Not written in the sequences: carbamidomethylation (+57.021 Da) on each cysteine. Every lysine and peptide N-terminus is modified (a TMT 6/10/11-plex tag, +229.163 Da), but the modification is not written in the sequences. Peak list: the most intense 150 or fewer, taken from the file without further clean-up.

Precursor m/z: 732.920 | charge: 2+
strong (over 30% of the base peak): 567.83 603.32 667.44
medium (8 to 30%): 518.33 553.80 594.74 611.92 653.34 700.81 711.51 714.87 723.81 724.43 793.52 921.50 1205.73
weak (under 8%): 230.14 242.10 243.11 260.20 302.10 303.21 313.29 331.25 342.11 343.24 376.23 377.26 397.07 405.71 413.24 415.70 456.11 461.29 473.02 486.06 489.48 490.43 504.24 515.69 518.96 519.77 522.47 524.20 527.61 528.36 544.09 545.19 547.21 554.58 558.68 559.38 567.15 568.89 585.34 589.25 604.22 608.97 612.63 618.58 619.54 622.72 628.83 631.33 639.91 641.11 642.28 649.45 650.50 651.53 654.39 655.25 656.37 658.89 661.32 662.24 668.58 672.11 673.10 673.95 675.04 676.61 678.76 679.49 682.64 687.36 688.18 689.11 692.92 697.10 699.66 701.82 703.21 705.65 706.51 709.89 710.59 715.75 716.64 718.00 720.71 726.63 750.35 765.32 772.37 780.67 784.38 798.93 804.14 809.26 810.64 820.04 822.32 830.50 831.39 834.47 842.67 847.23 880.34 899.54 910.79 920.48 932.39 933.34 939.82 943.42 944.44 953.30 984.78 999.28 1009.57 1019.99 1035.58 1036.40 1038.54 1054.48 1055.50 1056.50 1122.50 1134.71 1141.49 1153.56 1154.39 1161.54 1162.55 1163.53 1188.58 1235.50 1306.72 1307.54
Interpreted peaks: 260.20 (y(2) +QL), 1122.50 (y(10)), 585.34 (b(3) +ILE), 656.37 (b(4) +A), 793.52 (b(5) +H), 921.50 (b(6) +Q), 1035.58 (b(7) +N), 518.33 (b(7)(2+)), 1134.71 (b(8) +V), 567.83 (b(8)(2+)), 1205.73 (b(9) +A), 603.32 (b(9)(2+)), 667.44 (b(10)(2+) +Q), 723.81 (precursor-18(2+)), 1036.40 (b(7) isotope)
ID: ILEAHQNVAQL (0.99)
Monoisotopic mass: 1463.8299 Da
Share of listed intensity explained: 48%
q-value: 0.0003
Protein match: FERM domain containing kindlin 3 (Fermt3, B2GVB9)
Residues: 522-532
Taxon: Rattus norvegicus
Cleavage: one end was not made by the enzyme
Order taken from the database: L2-E3

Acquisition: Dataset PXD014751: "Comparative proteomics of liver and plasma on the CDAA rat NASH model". Origin (species): Rattus norvegicus. Conditions of this sample: strain: Han Wistar (RjHan:WI); time: 12 weeks on diet; diet: CDAA and CSAA animals mixed in one TMT plex. The proteins underwent trypsin digestion. Acquisition details: instrument Orbitrap Fusion Lumos, fragmentation CID. Low-resolution MS/MS; allow 0.5 m/z on fragment masses.